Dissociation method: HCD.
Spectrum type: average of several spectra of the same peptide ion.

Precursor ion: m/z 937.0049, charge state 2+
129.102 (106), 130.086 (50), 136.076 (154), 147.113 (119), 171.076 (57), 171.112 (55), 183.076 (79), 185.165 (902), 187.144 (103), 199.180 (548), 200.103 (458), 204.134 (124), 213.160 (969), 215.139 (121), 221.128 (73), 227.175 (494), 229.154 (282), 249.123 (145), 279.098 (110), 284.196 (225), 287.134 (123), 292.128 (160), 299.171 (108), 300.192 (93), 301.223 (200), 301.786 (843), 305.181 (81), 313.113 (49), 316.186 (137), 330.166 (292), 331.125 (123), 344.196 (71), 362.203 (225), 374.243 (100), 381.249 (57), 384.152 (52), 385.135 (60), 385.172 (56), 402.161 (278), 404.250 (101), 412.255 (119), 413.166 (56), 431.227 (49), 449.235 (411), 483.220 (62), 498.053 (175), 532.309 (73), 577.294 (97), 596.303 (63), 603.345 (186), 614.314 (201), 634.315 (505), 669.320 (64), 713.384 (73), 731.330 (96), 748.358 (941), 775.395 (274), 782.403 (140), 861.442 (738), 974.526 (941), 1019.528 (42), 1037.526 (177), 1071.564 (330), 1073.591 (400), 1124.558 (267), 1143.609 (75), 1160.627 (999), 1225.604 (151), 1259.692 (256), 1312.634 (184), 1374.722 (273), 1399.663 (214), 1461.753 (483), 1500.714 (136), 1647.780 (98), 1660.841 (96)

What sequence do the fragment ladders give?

Precursor record: m/z 937.0049 | charge 2+ | neutral mass 1871.995 Da.

y ladder, starting at 19.018 for water plus a proton, read from the C-terminus:
y1 147.113: +128.095 = K
y2 204.134: +57.021 = G
y3 305.181: +101.047 = T
y4 362.203: +57.022 = G
y5 449.235: +87.032 = S
y6 577.294: +128.059 = Q
y7 634.315: +57.021 = G
y8 748.358: +114.043 = N
y9 861.442: +113.084 = L/I
y10 974.526: +113.084 = L/I
y11 1073.591: +99.065 = V
y12 1160.627: +87.036 = S
y13 1259.692: +99.065 = V
y14 1374.722: +115.030 = D
y15 1461.753: +87.031 = S
y17 1660.841: +199.088 = a gap (could be A + Q, in either order)
Step from the final y ion to the whole peptide (MH+): 212.16 = a gap (could be L/I + V, in either order)

Series: b; read from: N-terminus; start: a proton (1.007):
b2 213.160: +212.153 = a gap (could be L/I + V, in either order)
b3 284.196: +71.036 = A
b4 412.255: +128.059 = Q
b6 614.314: +202.059 = a gap (could be A + M, or C + V, or D + S, in either order)
b7 713.384: +99.070 = V

Reading, N- to C-terminus: [212.153]AQSDVSVLLNGQSGTGK (unresolved stretches are given as masses). Leu and Ile weigh the same, so both are written L.

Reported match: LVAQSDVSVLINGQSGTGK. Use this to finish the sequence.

The gap of 212.153 is LV, calculated 212.152.
Whole peptide: calculated 1871.995 Da, measured 1871.995.

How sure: very high
Marked peaks:
y1-H2O 129.102
y1-NH3 130.086
y1 147.113
internal VA 171.112
a2 185.165
internal LI-CO 199.180
internal AQ 200.103
y2 204.134
b2 213.160
internal LI 227.175
b3 284.196
internal AQS 287.134
internal VAQ 299.171
internal SVL 300.192
y3 305.181
internal QSD-H2O 313.113
internal QSD 331.125
y4-H2O 344.196
y4 362.203
internal AQSD 402.161
b4 412.255
y9²⁺ 431.227
y5 449.235
y6 577.294
b6-H2O 596.303
b6 614.314
y7 634.315
b7 713.384
y8-NH3 731.330
y8 748.358
b8-H2O 782.403
y9 861.442
y10 974.526
y11 1073.591
y12-NH3 1143.609
y12 1160.627
y13 1259.692
y14 1374.722
y15 1461.753
y17 1660.841